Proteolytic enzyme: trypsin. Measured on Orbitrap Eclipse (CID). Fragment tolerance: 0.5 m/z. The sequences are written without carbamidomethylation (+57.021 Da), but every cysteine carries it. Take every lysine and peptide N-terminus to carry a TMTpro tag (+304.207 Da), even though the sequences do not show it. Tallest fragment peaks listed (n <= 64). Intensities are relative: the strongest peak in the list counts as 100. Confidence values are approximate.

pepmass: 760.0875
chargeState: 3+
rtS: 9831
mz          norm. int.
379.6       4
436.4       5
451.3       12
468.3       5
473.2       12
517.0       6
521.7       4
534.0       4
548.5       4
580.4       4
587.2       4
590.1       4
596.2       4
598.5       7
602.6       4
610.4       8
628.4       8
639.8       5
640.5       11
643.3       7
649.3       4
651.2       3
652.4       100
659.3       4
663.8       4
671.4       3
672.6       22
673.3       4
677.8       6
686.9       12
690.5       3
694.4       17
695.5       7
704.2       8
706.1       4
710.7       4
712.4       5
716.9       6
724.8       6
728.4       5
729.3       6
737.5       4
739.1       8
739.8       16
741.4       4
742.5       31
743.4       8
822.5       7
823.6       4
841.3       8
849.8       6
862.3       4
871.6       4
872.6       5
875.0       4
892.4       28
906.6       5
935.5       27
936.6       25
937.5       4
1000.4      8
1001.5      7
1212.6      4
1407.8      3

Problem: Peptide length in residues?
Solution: 14 residues.

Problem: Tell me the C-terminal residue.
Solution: That is lysine (K).

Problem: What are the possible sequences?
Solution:
1. SPIGYLPFVEICM(ox)K: 0.99

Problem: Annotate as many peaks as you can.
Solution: y1 +K at 451.3, y2 +M(ox) at 598.5, y5 +EIC at 1000.4, y8++ +PFV at 672.6, b4 at 659.3, b5 +Y at 822.5, b6 +L at 935.5, b10 at 1407.8, b5 M+1 at 823.6

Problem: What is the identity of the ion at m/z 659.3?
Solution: Ion: b4. m/z: 659.3. Corresponds to the first 4 residues (SPIG), charge 1+.

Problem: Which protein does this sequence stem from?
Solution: Vacuolar protein sorting-associated protein 16 homolog (VPS16, Q9H269), residues 752 to 765.

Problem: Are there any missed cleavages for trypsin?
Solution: Missed cleavages: none.